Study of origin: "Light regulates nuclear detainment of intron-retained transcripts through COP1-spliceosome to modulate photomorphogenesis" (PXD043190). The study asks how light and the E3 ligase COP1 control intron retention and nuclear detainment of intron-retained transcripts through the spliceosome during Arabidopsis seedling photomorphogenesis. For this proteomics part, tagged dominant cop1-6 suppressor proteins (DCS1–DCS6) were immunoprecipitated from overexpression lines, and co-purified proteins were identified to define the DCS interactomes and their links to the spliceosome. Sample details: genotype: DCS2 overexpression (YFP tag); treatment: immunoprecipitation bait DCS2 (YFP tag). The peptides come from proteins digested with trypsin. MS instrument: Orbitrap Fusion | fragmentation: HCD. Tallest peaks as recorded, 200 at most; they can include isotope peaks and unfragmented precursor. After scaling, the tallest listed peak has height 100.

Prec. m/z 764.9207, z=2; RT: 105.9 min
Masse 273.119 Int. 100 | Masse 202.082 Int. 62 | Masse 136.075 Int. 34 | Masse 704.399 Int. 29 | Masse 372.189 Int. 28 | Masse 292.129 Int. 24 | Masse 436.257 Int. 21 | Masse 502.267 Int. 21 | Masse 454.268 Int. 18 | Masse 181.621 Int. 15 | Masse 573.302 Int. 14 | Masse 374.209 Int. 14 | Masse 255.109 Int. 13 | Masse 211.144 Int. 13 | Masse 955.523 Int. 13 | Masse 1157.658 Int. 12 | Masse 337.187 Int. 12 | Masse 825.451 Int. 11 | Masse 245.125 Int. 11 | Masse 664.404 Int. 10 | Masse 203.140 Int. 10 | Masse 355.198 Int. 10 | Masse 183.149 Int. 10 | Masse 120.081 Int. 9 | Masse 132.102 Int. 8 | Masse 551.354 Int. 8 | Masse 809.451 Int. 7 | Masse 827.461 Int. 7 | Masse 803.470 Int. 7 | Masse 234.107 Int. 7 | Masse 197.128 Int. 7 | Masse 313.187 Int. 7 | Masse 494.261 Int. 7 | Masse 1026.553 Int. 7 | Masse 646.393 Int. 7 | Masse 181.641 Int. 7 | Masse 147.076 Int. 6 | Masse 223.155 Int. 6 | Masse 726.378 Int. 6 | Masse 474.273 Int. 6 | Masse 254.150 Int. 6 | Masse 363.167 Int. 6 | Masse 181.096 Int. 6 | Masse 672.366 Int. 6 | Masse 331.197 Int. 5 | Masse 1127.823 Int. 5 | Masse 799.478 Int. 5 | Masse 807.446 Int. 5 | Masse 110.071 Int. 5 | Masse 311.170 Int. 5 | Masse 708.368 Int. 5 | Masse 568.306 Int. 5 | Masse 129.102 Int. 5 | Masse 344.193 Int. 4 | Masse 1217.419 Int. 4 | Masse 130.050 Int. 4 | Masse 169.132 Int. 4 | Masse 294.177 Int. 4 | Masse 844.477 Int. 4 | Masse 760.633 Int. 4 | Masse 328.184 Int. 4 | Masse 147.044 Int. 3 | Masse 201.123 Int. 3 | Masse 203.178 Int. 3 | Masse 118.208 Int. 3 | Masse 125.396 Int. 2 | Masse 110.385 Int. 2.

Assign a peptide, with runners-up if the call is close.
  NSAVPVGTVPIYQAL (0.99)

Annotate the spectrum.
y_1 = 132.102 | immonium Y = 136.075 | VP-28 internal = 169.132 | PI-28 internal = 183.149 | VP internal = 197.128 | TV internal = 201.123 | b_2 = 202.082 | y_2 = 203.140 | PI internal = 211.144 | a_3 = 245.125 | PVG internal = 254.150 | b_3-18 = 255.109 | b_3 = 273.119 | YQ internal = 292.129 | y_3-18 = 313.187 | y_3 = 331.197 | a_4 = 344.193 | SAVP internal = 355.198 | YQA internal = 363.167 | b_4 = 372.189 | PIY internal = 374.209 | PVGTV internal = 454.268 | y_4 = 494.261 | PIYQ internal = 502.267 | b_6 = 568.306 | PIYQA internal = 573.302 | y_6 = 704.399 | b_8-18 = 708.368 | b_8 = 726.378 | y_7 = 803.470 | b_9-18 = 807.446 | b_9 = 825.451 | y_11 = 1157.658

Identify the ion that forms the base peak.
The peak at m/z 273.119 comes from b_3, that is, the first 3 residues (NSA), charge 1+.